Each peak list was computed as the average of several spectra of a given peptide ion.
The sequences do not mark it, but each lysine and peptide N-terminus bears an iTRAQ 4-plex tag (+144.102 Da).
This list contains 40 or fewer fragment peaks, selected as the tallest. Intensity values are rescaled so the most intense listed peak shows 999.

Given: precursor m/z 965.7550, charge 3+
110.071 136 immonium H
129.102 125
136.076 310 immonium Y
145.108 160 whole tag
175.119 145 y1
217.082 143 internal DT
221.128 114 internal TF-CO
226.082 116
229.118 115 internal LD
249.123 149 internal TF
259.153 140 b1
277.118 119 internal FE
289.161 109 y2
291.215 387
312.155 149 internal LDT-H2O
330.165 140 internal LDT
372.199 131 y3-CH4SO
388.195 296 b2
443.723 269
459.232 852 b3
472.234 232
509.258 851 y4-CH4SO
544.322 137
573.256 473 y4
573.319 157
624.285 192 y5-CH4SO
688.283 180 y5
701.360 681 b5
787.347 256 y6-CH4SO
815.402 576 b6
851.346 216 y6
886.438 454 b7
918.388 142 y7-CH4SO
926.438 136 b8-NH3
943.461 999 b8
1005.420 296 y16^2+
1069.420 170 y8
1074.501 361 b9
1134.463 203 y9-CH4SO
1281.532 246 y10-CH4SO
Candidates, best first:
* NEALENAGMLDTFFESMYDHM[+15.9949]NR (prob. 0.99)
Bond coverage: 14 of 22

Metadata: Source species: Plasmodium falciparum. The experiment used HCD for fragmentation.